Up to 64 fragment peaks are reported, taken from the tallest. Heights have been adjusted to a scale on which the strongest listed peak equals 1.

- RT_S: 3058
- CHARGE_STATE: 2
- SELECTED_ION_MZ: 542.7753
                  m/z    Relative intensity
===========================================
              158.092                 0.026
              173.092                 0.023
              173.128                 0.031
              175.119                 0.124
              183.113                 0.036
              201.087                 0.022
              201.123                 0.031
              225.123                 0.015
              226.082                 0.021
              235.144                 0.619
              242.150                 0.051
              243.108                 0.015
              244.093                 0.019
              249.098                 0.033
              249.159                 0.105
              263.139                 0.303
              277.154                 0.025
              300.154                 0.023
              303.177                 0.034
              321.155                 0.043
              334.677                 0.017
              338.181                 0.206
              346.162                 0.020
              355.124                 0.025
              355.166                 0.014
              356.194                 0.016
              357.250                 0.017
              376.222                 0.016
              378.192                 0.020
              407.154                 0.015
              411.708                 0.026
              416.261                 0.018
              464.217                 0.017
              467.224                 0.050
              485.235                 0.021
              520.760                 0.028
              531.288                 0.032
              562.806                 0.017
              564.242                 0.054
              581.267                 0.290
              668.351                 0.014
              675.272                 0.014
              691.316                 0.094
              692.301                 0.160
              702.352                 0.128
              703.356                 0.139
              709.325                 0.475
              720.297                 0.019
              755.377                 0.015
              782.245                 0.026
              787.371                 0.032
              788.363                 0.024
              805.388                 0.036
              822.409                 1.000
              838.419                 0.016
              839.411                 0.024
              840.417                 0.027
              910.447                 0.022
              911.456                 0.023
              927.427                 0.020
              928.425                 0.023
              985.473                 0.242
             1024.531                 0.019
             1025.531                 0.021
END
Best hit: VYLQNEYR
Assignment confidence: 0.99
Mods: none; Molecular formula: C49H73N13O15; Calculated mass: 1083.5349 Da; Precursor error: +1.0 ppm; Explained intensity: 80%; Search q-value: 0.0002; Source protein: Leucine-rich PPR motif-containing protein, mitochondrial (Lrpprc, Q5SGE0); Organism: Rattus norvegicus; Precursor neutral mass: 1083.536 Da
Peak annotations:
* 175.119 = y1+
* 338.181 = y2+
* 467.224 = y3+
* 581.267 = y4+
* 709.325 = y5+
* 355.166 = y5++
* 822.409 = y6+
* 411.708 = y6++
* 985.473 = y7+
* 263.139 = b2+
* 376.222 = b3+
* 158.092 = y1-NH3+
* 321.155 = y2-NH3+
* 564.242 = y4-NH3+
* 691.316 = y5-H2O+
* 692.301 = y5-NH3+
* 346.162 = y5-H2O++
* 805.388 = y6-NH3+
* 235.144 = a2+
* 226.082 = internal NE-H2O
* 242.150 = internal LQ
* 243.108 = internal QN
* 244.093 = internal NE
* 249.159 = internal YL-CO
* 277.154 = internal YL
* 356.194 = internal LQN
* 407.154 = internal NEY
* 485.235 = internal LQNE

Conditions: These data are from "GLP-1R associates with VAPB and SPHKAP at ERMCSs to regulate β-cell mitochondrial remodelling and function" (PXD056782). Taxon: Rattus norvegicus. Sample conditions: material: beta cell line (insulinoma cells); extract: anti-FLAG co-immunoprecipitate, on-bead tryptic digest. Cleavage enzyme: trypsin. Peptides were fragmented with HCD and the spectra were recorded on Q Exactive.